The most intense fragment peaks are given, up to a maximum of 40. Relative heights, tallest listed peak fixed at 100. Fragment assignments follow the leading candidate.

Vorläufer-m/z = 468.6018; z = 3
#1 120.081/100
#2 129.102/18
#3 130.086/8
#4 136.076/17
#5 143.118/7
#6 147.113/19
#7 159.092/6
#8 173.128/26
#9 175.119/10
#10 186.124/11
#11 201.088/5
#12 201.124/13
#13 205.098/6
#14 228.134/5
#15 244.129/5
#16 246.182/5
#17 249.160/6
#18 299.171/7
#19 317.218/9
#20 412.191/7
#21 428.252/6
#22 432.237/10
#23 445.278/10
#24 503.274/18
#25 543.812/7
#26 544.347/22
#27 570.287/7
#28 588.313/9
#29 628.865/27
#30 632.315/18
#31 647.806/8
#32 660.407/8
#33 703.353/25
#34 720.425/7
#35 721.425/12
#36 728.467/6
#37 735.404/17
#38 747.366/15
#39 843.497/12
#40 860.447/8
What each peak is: y1 +K at 147.113, y2 +V at 246.182, y3 +A at 317.218, y4 +Q at 445.278, y5 +V at 544.347, y7 +AI at 728.467, y8 +D at 843.497, y10 2+ +DK at 543.812, y12 2+ +GI at 628.865, b2 +FG at 205.098, b7 at 747.366, b8 +I at 860.447, y1-H2O at 129.102, y1-NH3 at 130.086, y4-NH3 at 428.252, VQ internal at 228.134, DK internal at 244.129, VQA internal at 299.171, imm(F) at 120.081
Match: FGIDKDAIVQAVK (confidence 0.99)
Modified residues: none
Calculated monoisotopic mass: 1402.7820 Da
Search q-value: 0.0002
From protein: Transketolase (Tkt, P40142)
Residues: 605-617
Taxon: Mus musculus
Cleavage: one end was not made by the enzyme
Order not shown by the fragments: D4-K5

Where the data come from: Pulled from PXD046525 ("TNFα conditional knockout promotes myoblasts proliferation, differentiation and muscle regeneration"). The origin of the sample is Mus musculus. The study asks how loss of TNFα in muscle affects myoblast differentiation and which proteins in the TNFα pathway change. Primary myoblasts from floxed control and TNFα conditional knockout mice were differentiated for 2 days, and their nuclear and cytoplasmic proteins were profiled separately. Recorded for this sample: material: primary myoblasts; genotype: floxed control (Tnf flox); time: 2 days differentiation; extract: cytoplasmic protein fraction. Cleaved with trypsin. Setup: Orbitrap Exploris 480, HCD.